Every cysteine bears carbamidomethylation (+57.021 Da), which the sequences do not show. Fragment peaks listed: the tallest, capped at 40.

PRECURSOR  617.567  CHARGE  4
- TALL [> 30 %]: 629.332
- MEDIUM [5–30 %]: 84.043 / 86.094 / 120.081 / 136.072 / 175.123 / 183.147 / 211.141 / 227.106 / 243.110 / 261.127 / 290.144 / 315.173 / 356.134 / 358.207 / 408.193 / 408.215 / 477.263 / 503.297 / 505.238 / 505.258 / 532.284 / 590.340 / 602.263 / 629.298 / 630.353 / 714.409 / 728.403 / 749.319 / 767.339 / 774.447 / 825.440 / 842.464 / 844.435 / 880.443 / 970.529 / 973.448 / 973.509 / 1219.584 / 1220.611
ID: PYFPIPEEYTFIQNVPLEDR, probable
Molecular formula: C117H167N25O34; Order not fixed by the main ion series: P1-Y2, I5-E7, Y9-I12, L17-E18
Peak annotations: imm. E-H2O at 84.043, imm. L/I at 86.094, imm. F at 120.081, y1 at 175.123, PE internal at 227.106, b2-H2O at 243.110, b2 at 261.127, y2 at 290.144, y5^2+ at 315.173, b3 at 408.193, y8-NH3^2+ at 477.263, b4 at 505.238, y4 at 532.284, y5 at 629.332, y6 at 728.403, PEEYTF internal at 767.339, y7-NH3 at 825.440, y7 at 842.464, b7 at 844.435, y8 at 970.529, b8 at 973.448, y16-NH3^2+ at 973.509, b10-H2O at 1219.584

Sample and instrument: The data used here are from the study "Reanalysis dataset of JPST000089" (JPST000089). Organism: Homo sapiens. Sample details: strain: TIG-120; material: dermal fibroblast cells. Digestion of the proteins employed trypsin. Acquisition was done on TripleTOF 5600.